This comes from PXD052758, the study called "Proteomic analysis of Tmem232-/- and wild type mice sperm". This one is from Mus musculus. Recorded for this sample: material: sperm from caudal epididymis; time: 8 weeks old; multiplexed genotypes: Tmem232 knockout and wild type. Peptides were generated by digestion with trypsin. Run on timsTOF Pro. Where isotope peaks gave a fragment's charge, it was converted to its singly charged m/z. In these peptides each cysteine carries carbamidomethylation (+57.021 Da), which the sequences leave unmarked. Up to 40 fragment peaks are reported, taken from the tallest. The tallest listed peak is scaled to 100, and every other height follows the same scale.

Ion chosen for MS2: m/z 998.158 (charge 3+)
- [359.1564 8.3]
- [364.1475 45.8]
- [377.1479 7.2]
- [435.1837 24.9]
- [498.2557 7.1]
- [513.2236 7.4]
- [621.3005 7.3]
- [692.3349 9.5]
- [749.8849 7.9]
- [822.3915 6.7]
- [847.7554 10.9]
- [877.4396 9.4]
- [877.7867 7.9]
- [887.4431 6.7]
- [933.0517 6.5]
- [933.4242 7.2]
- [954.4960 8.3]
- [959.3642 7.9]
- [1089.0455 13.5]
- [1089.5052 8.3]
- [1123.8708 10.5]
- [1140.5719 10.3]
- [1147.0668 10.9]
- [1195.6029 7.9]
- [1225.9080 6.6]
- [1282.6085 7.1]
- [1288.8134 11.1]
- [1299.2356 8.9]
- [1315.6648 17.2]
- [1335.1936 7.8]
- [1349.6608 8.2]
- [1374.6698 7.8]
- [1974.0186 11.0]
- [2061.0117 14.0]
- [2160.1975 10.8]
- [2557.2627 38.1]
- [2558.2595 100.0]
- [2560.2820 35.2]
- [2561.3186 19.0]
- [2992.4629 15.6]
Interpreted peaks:
mz,ion
822.3915,y8+
2061.0117,y19+
2558.2595,y24+
364.1475,b3+
435.1837,b4+
498.2557,int. PATIN(deam)
ID: SFEAPATIN(deam)SASLHPEKEFLVAGGEDFK
Certainty: 0.40
Other candidates: SFEAPATINSASLHPEKEFLVAGGEDFK as its M+1 isotope, 0.15
Observed mass: 2991.452 Da